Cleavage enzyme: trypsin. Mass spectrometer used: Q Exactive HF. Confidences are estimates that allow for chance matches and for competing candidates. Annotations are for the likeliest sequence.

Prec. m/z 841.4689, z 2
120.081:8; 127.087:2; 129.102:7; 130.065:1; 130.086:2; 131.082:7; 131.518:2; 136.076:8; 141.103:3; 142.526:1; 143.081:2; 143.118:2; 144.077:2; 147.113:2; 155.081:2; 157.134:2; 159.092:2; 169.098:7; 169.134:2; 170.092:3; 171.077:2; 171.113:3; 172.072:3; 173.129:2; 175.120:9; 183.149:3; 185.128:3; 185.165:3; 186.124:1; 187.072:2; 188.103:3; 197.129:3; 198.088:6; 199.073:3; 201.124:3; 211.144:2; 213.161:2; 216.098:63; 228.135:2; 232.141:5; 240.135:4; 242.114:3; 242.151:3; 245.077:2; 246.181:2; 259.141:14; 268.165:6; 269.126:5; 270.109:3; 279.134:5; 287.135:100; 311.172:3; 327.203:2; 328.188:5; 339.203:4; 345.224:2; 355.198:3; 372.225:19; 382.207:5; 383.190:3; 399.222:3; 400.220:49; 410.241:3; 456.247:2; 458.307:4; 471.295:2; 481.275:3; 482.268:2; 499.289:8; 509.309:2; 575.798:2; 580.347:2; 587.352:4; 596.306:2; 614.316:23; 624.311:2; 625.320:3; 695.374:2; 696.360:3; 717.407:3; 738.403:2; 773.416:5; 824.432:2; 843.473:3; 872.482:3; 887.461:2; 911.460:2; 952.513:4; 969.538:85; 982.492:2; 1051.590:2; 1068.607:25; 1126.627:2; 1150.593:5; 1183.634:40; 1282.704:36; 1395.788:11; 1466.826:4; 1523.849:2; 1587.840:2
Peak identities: 175.12 is y1, 232.14 is y2, 345.22 is y3, 458.31 is y4, 587.35 is y5, 773.42 is y7, 872.48 is y8, 969.54 is y9, 1068.61 is y10, 1183.63 is y11, 1282.70 is y12, 1395.79 is y13, 1466.83 is y14, 1523.85 is y15, 216.10 is b2, 287.14 is b3, 400.22 is b4, 499.29 is b5, 614.32 is b6, 952.51 is y9-NH3, 1051.59 is y10-NH3, 198.09 is b2-H2O, 269.13 is b3-H2O, 382.21 is b4-H2O, 481.28 is b5-H2O, 596.31 is b6-H2O, 695.37 is b7-H2O, 131.08 is a1, 188.10 is a2, 259.14 is a3, 372.23 is a4, 471.30 is a5, 143.12 is int. LG-CO, 157.13 is int. AI-CO, 169.13 is int. VP-CO, 171.11 is int. LG, 185.13 is int. AI, 185.17 is int. IV-CO, 187.07 is int. GE, 197.13 is int. VP, 213.16 is int. IV, 242.15 is int. GAI, 328.19 is int. IVD, 383.19 is int. PVGE, 399.22 is int. AIVD, 625.32 is int. PVGEEL
Rank 1: (+57.02)-TGAIVDVPVGEELLGR [more likely than not, 75%]